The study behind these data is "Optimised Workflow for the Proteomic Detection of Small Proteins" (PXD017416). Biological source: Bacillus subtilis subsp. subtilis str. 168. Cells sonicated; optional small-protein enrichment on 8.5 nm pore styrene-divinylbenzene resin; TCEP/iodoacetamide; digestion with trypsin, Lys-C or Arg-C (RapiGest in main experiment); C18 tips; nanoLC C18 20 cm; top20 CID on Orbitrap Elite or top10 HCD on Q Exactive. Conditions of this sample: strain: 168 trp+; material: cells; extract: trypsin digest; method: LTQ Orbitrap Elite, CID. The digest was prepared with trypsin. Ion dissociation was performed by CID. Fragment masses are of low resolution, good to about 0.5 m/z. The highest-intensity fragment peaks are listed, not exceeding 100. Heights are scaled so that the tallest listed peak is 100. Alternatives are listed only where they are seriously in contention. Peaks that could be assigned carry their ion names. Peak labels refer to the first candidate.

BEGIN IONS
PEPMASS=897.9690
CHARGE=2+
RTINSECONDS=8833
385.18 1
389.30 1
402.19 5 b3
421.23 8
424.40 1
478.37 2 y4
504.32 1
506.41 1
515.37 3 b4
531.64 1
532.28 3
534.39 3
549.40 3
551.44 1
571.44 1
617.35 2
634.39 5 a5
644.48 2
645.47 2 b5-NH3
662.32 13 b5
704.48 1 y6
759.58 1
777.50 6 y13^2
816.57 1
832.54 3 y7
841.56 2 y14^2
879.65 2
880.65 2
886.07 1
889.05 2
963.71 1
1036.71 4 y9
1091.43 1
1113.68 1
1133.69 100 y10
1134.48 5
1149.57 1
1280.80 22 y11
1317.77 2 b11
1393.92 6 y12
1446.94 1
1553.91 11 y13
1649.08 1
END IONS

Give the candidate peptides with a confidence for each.
IQC[Carbamidomethyl]LFPGFQLLEAMK
Chance of being right: 0.99
Close rivals: none in contention

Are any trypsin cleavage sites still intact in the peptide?
Zero missed sites.

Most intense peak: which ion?
m/z 1133.69 = y10; the last 10 residues (PGFQLLEAMK), charge 1+.